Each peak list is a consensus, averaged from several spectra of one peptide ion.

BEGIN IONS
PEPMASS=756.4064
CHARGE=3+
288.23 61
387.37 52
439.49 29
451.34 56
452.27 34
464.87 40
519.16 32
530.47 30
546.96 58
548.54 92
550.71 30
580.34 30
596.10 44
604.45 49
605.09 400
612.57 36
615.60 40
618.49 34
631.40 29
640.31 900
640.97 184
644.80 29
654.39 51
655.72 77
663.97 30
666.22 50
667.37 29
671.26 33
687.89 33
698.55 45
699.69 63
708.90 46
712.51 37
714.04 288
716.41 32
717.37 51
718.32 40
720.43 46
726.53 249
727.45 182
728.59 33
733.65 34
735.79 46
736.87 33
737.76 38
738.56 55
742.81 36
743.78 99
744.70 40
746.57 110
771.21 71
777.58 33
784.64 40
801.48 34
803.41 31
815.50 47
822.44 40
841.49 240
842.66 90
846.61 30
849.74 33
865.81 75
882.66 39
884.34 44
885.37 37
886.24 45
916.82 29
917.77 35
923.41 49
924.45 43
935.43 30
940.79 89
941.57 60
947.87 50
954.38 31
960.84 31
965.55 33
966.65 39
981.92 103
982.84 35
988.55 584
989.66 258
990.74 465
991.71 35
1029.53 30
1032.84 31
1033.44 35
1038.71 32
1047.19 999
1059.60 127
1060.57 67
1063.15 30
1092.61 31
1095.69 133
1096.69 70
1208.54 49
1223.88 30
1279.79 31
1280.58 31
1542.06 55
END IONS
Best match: [+304.2054]-SMGFPVDGLAFDPELVIR, confident, 99%
Mods: an iTRAQ 8-plex tag on the N-terminus | Matched intensity: 60% | Order not fixed by the main ion series: S1-G3, F4-G8, P13-L15
Ions assigned:
288.23 → y2
387.37 → y3
530.47 → y9++
548.54 → b8++
580.34 → b3
605.09 → b9++
640.31 → b10++
714.04 → b11++
726.53 → y6
841.49 → y7
842.66 → y7 isotope
940.79 → b15++
981.92 → b16-H2O++ or b16-NH3++
988.55 → y8
989.66 → y8 isotope
990.74 → b16++
1047.19 → b17++
1059.60 → y9
1060.57 → y9 isotope
1095.69 → b8
1096.69 → b8 isotope
1279.79 → b10

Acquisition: Origin (species): Arabidopsis thaliana. MS2 fragmentation method: CID. Fragment tolerance: 0.5 m/z.